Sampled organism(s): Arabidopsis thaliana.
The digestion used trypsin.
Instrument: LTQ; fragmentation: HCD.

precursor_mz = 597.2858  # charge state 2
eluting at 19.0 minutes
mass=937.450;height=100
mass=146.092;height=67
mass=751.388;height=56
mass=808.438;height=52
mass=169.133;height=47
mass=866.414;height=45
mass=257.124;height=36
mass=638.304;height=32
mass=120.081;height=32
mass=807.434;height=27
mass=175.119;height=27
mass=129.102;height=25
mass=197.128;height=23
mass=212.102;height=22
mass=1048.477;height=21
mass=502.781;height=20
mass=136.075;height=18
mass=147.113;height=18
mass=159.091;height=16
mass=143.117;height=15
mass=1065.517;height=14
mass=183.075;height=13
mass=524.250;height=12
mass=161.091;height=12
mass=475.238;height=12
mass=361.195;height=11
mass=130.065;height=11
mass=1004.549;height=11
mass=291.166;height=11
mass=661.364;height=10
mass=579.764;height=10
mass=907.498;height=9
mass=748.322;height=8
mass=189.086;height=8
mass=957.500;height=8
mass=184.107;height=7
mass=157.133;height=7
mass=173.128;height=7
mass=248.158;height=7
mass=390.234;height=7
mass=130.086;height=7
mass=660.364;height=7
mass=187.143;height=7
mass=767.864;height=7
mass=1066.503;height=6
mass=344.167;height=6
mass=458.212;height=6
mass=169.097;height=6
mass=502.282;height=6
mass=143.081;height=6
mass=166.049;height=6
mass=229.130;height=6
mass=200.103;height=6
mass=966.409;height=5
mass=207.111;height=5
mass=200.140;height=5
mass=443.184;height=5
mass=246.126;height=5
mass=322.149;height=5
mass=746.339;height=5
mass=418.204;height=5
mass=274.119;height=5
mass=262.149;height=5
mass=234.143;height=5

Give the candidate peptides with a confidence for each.
(cam)-AQADLYNWR
Certainty: 90%

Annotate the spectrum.
136.075: imm Y
159.091: imm W
175.119: y1
200.103: int. QA
229.130: a2
257.124: b2
344.167: y2-NH3
361.195: y2
443.184: b4
458.212: y3-NH3
475.238: y3
524.250: y8-H2O++
638.304: y4
751.388: y5
866.414: y6
937.450: y7
1048.477: y8-NH3
1065.517: y8

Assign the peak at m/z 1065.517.
The ion y8 gives the peak at m/z 1065.517; it corresponds to the last 8 residues (QADLYNWR), charge 1+.

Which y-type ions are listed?
y1, y2, y3, y4, y5, y6, y7 and y8.